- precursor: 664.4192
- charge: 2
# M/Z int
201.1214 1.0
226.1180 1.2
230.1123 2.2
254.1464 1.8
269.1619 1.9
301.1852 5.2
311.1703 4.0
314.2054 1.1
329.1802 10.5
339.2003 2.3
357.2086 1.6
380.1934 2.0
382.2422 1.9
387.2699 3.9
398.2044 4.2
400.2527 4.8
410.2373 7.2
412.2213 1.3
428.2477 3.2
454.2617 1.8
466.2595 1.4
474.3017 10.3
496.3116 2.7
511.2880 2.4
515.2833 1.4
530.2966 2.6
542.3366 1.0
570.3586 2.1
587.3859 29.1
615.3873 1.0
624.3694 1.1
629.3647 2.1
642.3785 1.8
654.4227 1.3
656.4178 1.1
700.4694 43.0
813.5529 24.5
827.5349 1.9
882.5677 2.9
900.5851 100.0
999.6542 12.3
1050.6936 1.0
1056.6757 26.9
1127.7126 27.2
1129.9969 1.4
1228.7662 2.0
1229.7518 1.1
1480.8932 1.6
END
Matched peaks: 387.2699 y3, 474.3017 y4, 587.3859 y5, 700.4694 y6, 813.5529 y7, 900.5851 y8, 999.6542 y9, 1056.6757 y10, 1127.7126 y11, 1228.7662 y12, 201.1214 b2, 329.1802 b4, 428.2477 b5, 515.2833 b6, 570.3586 y5-NH3, 882.5677 y8-H2O, 254.1464 b3-H2O, 311.1703 b4-H2O, 410.2373 b5-H2O, 301.1852 a4, 400.2527 a5, 230.1123 internal-TAG, 314.2054 internal-SLL
Match: VTAGVSLLLSVLR (almost certain)
PTMs: none
Molecular formula: C60H110N16O17
Monoisotopic mass: 1326.8235 Da
Precursor mass error: +0.3 ppm
Share of listed intensity explained: 88%
Bonds covered: 10 of 12
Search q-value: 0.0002
From protein: Separin (Espl1, P60330)
Organism: Mus musculus
Observed mass: 1326.824 Da

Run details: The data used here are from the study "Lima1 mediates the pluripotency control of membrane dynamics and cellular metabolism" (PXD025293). Biological source: Mus musculus. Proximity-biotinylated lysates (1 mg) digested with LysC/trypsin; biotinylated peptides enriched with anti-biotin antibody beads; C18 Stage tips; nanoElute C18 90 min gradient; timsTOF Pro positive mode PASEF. Sample details: treatment: proximity-dependent biotinylation of Lima1 interactors; extract: anti-biotin antibody enrichment of biotinylated peptides. Digestion enzyme: trypsin. Recorded on timsTOF Pro. Fragment m/z values are singly charged equivalents where a charge could be assigned, and as recorded otherwise.